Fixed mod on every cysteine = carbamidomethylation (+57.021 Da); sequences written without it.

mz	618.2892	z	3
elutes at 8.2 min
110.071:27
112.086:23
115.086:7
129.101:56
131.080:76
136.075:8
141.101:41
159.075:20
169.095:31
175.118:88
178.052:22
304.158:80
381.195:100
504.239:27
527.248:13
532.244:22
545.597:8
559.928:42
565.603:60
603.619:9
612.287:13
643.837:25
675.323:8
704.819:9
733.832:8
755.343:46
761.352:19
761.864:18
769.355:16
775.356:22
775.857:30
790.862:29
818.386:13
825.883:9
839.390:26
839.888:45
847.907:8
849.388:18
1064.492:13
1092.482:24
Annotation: 175.118 = y1+ +R, 304.158 = y2+ +E, 504.239 = y4+ +AE, 381.195 = y6++ +TR, 527.248 = y8++ +YE, 847.907 = y14++, 565.603 = y14+++, 159.075 = b2+ +SA, 1092.482 = b10+, 675.323 = b12++ +TR, 775.356 = b14++ +AE, 839.888 = b15++ +E, 704.819 = y11-NH3++, 755.343 = y12-NH3++, 790.862 = y13-NH3++, 839.390 = y14-NH3++, 131.080 = a2+, 1064.492 = a10+, 612.287 = precursor-H2O+++, 141.101 = internal AP-CO, 169.095 = internal AP, 112.086 = imm(R-NH3), 136.075 = imm(Y), 775.857 = b14++ M+1
Candidates:
1. SAPATSREYETRAEER (highly likely)
Modified residues: none
Calculated monoisotopic mass: 1851.8711 Da
Precursor error: -13.7 ppm
Bond coverage: 6 of 15
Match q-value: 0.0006
From protein: Pseudouridine synthase (SCO1768, Q9S232)
Position in protein: 95-110

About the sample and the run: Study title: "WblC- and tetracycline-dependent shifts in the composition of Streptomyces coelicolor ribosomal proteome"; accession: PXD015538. The sample was obtained from Streptomyces coelicolor A3(2). Experimental condition: strain: A3(2); material: 70S ribosome fraction; genotype: wild type; treatment: untreated. Proteolysis was carried out with trypsin. Acquisition details: instrument Q Exactive, fragmentation HCD.